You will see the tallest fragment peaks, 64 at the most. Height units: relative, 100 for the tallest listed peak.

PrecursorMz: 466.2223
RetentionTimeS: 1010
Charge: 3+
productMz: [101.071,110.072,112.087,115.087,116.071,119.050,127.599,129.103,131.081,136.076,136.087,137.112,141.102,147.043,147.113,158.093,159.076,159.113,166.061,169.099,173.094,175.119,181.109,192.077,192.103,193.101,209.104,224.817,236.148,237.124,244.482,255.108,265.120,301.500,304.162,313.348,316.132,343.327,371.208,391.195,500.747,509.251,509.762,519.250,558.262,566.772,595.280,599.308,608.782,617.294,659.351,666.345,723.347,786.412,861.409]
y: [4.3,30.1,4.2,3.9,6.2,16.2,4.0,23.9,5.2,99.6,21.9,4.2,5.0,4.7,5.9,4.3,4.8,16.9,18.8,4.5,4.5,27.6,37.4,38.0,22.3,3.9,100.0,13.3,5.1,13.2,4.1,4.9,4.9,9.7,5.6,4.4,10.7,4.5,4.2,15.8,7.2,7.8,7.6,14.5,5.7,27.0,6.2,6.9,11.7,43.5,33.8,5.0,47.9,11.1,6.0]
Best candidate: YTDRVNEQSER
Confidence: secure, 99%
Next best: none
Mods: none; Molecular formula: C56H89N19O23; Calculated monoisotopic mass: 1395.6379 Da; Organism: Streptomyces peucetius
Ions assigned: 136.076 imm(Y); 617.294 y10++; 175.119 y1; 566.772 y9++; 391.195 y3; 519.250 y4; 237.124 a2; 608.782 y10-NH3++; 500.747 y8-NH3++; 861.409 y7; 558.262 y9-NH3++; 304.162 y2; 265.120 b2; 158.093 y1-NH3; 101.071 imm(Q); 112.087 imm(R-NH3)

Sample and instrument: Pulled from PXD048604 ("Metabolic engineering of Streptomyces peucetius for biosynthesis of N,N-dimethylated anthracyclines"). The sample analysed here came from Streptomyces peucetius subsp. caesius. Digestion: trypsin. Spectra from Q Exactive HF, fragmentation method HCD.